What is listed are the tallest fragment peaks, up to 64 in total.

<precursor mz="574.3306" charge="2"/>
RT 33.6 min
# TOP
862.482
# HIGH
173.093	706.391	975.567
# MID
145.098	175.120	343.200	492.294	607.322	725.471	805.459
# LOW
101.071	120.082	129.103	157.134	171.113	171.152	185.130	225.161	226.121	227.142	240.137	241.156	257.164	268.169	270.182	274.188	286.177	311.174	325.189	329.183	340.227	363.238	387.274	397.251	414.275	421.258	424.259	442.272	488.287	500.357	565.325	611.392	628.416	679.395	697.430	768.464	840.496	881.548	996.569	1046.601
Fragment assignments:
immonium F	120.082
a_2	145.098
int AI-CO	157.134
int IG	171.113
b_2	173.093
y_1	175.120
int AI	185.130
y_2-NH3	257.164
b_3-H2O	268.169
int IGV	270.182
y_2	274.188
b_3	286.177
b_4-H2O	325.189
b_4	343.200
a_5	414.275
y_3	421.258
b_5-H2O	424.259
b_5	442.272
y_9++	488.287
y_4	492.294
precursor-H2O++	565.325
y_5	607.322
y_6	706.391
y_7	805.459
y_8	862.482
y_9	975.567
y_10	1046.601
Leading candidate: TAIGVVDAFVR
Estimated probability: 99%
Monoisotopic mass: 1146.6397 Da | Measured neutral mass: 1146.647 Da

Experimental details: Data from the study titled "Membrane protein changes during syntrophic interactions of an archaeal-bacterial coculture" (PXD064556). Organisms in this study: Nitratidesulfovibrio vulgaris str. Hildenborough and Methanococcus maripaludis S2. The sample: material: whole cells; medium: CCMA medium, anaerobic, 37 °C; time: stationary phase. The proteins underwent trypsin digestion. Run on Orbitrap Exploris 480, fragmented with HCD.